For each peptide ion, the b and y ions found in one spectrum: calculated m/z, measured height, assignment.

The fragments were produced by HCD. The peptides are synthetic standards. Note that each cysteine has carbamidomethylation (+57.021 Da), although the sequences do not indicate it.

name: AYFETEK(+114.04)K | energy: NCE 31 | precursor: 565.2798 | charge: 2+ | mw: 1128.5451
ProductMz	rel. int.	ion
147.113	70	y1
235.108	460	b2
382.176	70	b3
389.251	440	y2
448.230	130	y6 2+
518.293	120	y3
529.761	50	y7 2+
619.341	659	y4
748.384	549	y5
895.452	999	y6
1058.515	30	y7

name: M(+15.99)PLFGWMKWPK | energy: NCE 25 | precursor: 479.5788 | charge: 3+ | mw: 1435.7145
ProductMz	rel. int.	ion
147.113	70	y1
244.166	180	y2
245.095	70	b2
279.674	40	y4 2+
345.194	80	y5 2+
358.180	80	b3
430.245	150	y3
438.233	80	y6 2+
466.744	330	y7 2+
505.248	20	b4
540.278	949	y8 2+
558.340	150	y4
562.269	50	b5
596.820	430	y9 2+
645.347	999	y10 2+
689.380	150	y5
748.349	60	b6
879.389	20	b7
932.481	60	y7
1007.484	10	b8
1079.550	60	y8

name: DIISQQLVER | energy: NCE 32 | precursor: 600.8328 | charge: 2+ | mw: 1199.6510
ProductMz	rel. int.	ion
175.119	200	y1
229.118	380	b2
304.162	100	y2
342.202	60	b3
386.719	20	y6 2+
403.230	110	y3
516.314	110	y4
644.373	230	y5
685.352	20	b6
772.431	220	y6
859.463	999	y7
972.547	390	y8

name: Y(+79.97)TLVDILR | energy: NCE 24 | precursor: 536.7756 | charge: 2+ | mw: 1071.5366
ProductMz	rel. int.	ion
175.119	110	y1
288.203	170	y2
345.085	340	b2
364.737	60	y6 2+
401.287	130	y3
415.261	30	y7 2+
458.169	250	b3
516.314	999	y4
557.237	140	b4
615.382	869	y5
672.264	40	b5
728.466	829	y6
785.348	40	b6
829.514	70	y7
898.432	20	b7

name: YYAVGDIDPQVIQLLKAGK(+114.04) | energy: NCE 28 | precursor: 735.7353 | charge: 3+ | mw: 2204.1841
ProductMz	rel. int.	ion
261.156	160	y1
318.177	210	y2
327.134	999	b2
389.214	270	y3
398.171	999	b3
436.272	30	y7 2+
492.814	50	y8 2+
497.239	180	b4
517.309	450	y4
542.348	10	y9 2+
554.261	30	b5
606.377	10	y10 2+
630.393	490	y5
654.904	639	y11 2+
669.288	50	b6
712.417	140	y12 2+
743.477	430	y6
768.959	60	y13 2+
782.372	70	b7
826.473	100	y14 2+
854.983	589	y15 2+
871.536	500	y7
897.399	190	b8
904.517	330	y16 2+
940.036	609	y17 2+
984.620	539	y8
1021.568	30	y18 2+
1083.688	130	y9
1122.510	210	b10
1211.747	30	y10
1221.579	110	b11
1308.800	250	y11
1334.663	20	b12
1423.827	80	y12

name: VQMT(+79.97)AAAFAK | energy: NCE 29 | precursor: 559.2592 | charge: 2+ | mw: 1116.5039
ProductMz	rel. int.	ion
147.113	330	y1
218.150	200	y2
228.134	999	b2
254.150	50	y5 2+
365.218	170	y3
436.255	200	y4
445.696	60	y8 2+
507.293	300	y5
509.725	180	y9 2+
578.330	290	y6
759.344	110	y7
890.384	500	y8

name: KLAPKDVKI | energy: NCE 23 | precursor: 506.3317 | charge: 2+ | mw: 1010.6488
ProductMz	rel. int.	ion
242.186	90	b2
260.197	110	y2
313.223	120	b3
359.265	509	y3
385.742	30	y7 2+
440.784	999	b8 2+
442.284	70	y8 2+
474.292	40	y4
653.398	500	b6
699.440	160	y6
752.466	150	b7
770.477	330	y7
883.561	270	y8

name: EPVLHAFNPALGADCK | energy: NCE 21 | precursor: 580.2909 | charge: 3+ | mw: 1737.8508
ProductMz	rel. int.	ion
307.143	80	y2
332.160	140	y6 2+
416.205	350	y8 2+
422.170	40	y3
454.735	40	b8 2+
473.227	30	y9 2+
493.208	100	y4
503.261	90	b9 2+
538.780	230	b10 2+
550.229	999	y5
595.322	80	b11 2+
623.833	20	b12 2+
663.313	989	y6
707.351	10	y13 2+
734.350	70	y7
756.885	20	y14 2+
794.420	10	b7
831.403	100	y8
908.462	70	b8
1076.552	40	b10

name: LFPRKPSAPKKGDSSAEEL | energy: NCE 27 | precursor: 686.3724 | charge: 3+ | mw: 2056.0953
ProductMz	rel. int.	ion
132.102	195	y1
261.160	87	b2
390.187	22	y3
561.843	43	b10 2+
580.793	22	y11 2+
625.890	22	b11 2+
642.409	43	b5
711.914	87	b13 2+
755.430	43	b14 2+
798.946	65	b15 2+
834.465	348	b16 2+
897.531	87	b8
898.979	999	y17 2+
963.508	369	b18 2+
972.513	43	y18 2+
1160.579	22	y11

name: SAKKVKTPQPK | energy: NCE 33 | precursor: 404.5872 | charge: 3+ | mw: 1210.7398
ProductMz	rel. int.	ion
147.113	150	y1
159.076	170	b2
235.142	230	y4 2+
244.166	999	y2
287.171	50	b3
321.719	150	b6 2+
372.242	110	b7 2+
399.248	50	y7 2+
415.266	90	b4
420.769	40	b8 2+
463.295	100	y8 2+
469.277	569	y4
484.798	80	b9 2+
514.335	150	b5
527.343	150	y9 2+
562.861	50	y10 2+
570.325	290	y5
642.430	50	b6
698.420	130	y6
743.477	50	b7
797.488	140	y7
925.583	60	y8

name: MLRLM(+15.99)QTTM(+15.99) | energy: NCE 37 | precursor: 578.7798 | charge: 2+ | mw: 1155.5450
ProductMz	rel. int.	ion
166.053	999	y1
245.132	30	b2
267.101	230	y2
331.180	20	b5 2+
368.149	20	y3
395.209	20	b6 2+
401.233	140	b3
514.317	50	b4
661.352	150	b5
789.411	110	b6
890.459	80	b7
991.506	50	b8